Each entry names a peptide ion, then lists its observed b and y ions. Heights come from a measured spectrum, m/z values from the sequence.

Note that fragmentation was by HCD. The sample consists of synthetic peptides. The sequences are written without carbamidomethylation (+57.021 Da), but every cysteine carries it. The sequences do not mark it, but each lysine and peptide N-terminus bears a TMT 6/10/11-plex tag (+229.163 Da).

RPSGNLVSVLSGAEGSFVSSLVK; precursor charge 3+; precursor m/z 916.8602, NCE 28
376.276 42 y1
386.271 7 b1
427.756 2 b6++
475.344 52 y2
477.290 10 b7++
520.806 15 b8++
570.340 35 b9++
588.428 22 y3
626.882 46 b10++
627.378 20 b4
641.366 2 y10++
670.398 34 b11++
675.460 36 y4
698.909 20 b12++
734.428 35 b13++
762.492 100 y5
798.949 75 b14++
805.454 4 y14++
827.460 35 b15++
861.561 48 y6
870.976 60 b16++
944.510 70 b17++
953.573 8 b7
994.044 83 b18++
1008.629 23 y7
1037.560 25 b19++
1040.605 4 b8
1081.076 10 b20++
1095.661 11 y8
1137.618 17 b21++
1139.673 9 b9
1152.683 37 y9
1187.152 14 b22++
1252.757 9 b10
1281.725 14 y10
1339.790 5 b11
1352.762 6 y11
1396.811 2 b12
1409.784 11 y12
1467.848 4 b13
1496.816 15 y13
1596.891 3 b14
1609.900 4 y14

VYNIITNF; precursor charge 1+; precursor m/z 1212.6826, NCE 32
329.239 35 b1
492.302 26 b2
606.345 100 b3
719.429 99 b4
832.513 68 b5
933.561 28 b6
1047.604 17 b7

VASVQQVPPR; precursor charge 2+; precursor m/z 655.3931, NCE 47
175.119 100 y1
272.172 17 y2
329.239 57 b1
369.224 81 y3
400.276 40 b2
468.293 14 y4
487.308 95 b3
586.376 69 b4
596.352 6 y5
714.435 73 b5
724.410 6 y6
823.478 3 y7
842.493 34 b6
910.510 10 y8
941.562 4 b7
981.548 15 y9

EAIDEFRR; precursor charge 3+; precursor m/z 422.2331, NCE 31
166.114 1 y2++
175.119 27 y1
239.648 77 y3++
304.169 100 y4++
331.220 5 y2
359.213 18 b1
361.683 5 y5++
418.225 1 y6++
430.250 59 b2
453.743 14 y7++
478.288 3 y3
543.334 17 b3
545.790 12 b7++
607.331 4 y4
658.361 68 b4
722.358 2 y5
787.404 16 b5
906.479 1 y7
934.472 2 b6